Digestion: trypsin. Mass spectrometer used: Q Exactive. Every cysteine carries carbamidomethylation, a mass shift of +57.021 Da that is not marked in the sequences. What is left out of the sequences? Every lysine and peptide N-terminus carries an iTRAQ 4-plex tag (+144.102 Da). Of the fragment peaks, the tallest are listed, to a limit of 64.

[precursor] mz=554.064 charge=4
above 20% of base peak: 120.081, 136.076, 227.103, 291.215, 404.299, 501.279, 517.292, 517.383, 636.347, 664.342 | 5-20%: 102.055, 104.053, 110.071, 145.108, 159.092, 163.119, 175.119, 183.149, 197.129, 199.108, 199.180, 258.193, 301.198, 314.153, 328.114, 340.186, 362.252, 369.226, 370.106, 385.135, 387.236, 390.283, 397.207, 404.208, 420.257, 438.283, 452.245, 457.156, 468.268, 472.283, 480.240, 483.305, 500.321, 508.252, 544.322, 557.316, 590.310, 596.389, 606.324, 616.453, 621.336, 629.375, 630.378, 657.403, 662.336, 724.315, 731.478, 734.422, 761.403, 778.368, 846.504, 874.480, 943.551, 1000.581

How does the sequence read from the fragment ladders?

Precursor m/z 554.064, charge 4+, neutral mass 2212.227 Da.

In the y series, reading runs from the C-terminus and begins at water plus a proton (19.018):
y1 291.215: +272.197 = K(+144.10)
y2 404.299: +113.084 = L/I
y3 517.383: +113.084 = L/I
y4 616.453: +99.070 = V
y5 731.478: +115.025 = D
y6 846.504: +115.026 = a mass that would fit D
y7 943.551: +97.047 = P
y8 1000.581: +57.030 = G
MH+ - last y ion: 1212.65 = a stretch that the mass alone does not identify

b series, N-terminal residue first, counted from a proton (1.007):
b1 258.193: +257.186 = L/I with the terminal +144.10
b2 387.236: +129.043 = E
b3 501.279: +114.043 = N
b4 664.342: +163.063 = Y
b6 874.480: +210.138 = a gap, perhaps L/I + P

b 874.480 plus y 1000.581 differs from the neutral mass plus two protons by 339.18 = a stretch that the mass alone does not identify

Together the steps give LENY<210.138><339.18>GP<115.026>DVLLK, with each open stretch written as its mass. L is written for L/I.

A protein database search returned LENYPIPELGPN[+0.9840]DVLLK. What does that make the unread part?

- PI: calculated 210.137, observed 210.138
- PEL: calculated 339.179, observed 339.18
- N[+0.9840]: calculated 115.027, observed 115.026
The whole peptide comes to 2212.223 Da, against 2212.227 measured.

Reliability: very high
Peak identities:
  102.055 immonium E
  136.076 immonium Y
  145.108 intact tag
  199.108 internal PE-CO
  227.103 internal PE
  258.193 b1
  291.215 y1
  328.114 internal PN[+0.9840]D
  340.186 internal IPE
  369.226 b2-H2O
  385.135 internal GPN[+0.9840]D
  387.236 b2
  397.207 internal PELG
  404.299 y2
  472.283 y7^2
  501.279 b3
  517.383 y3
  616.453 y4
  636.347 a4
  664.342 b4
  731.478 y5
  846.504 y6
  874.480 b6
  943.551 y7
  1000.581 y8